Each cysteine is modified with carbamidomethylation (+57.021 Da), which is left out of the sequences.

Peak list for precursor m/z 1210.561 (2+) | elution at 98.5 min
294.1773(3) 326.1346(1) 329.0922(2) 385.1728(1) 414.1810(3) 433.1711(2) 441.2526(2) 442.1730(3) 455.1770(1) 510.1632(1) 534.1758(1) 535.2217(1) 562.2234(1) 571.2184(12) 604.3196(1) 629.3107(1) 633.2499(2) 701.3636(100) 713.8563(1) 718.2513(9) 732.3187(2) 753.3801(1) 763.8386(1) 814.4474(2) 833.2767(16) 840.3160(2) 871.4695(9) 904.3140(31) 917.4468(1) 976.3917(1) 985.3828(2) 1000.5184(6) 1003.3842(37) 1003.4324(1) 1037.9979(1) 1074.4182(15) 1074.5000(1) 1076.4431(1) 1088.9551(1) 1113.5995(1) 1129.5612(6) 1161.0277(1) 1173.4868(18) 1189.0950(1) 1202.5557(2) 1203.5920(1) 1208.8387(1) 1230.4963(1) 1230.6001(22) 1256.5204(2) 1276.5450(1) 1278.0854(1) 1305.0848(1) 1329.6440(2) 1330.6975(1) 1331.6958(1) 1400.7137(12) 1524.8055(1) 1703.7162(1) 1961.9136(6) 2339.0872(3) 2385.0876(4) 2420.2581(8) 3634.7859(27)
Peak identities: 294.1773: y2 +FK; 441.2526: y3 +F; 604.3196: y4 +Y; 701.3636: y5 +P; 814.4474: y6 +I; 871.4695: y7 +G; 1000.5184: y8 +E; 1129.5612: y9 +E; 1230.6001: y10 +T; 1400.7137: y12 +AV; 1961.9136: y17; 1037.9979: y18^2 +I; 329.0922: b3-NH3; 442.1730: b4-NH3; 571.2184: b5-NH3; 718.2513: b6-NH3; 833.2767: b7-NH3; 904.3140: b8-NH3; 1003.3842: b9-NH3; 1074.4182: b10-NH3; 1173.4868: b11-NH3; 433.1711: int M[Oxidation]DAV
What it could be:
* CQGIEM[Oxidation]DAVAVTEEGIPYFFK (0.75)
* QCGIEM[Oxidation]DAVAVTEEGIPYFFK (0.25)
Neutral mass: 2419.107 Da

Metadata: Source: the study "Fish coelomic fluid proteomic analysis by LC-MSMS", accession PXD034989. The protease here was trypsin. Spectra from timsTOF Pro.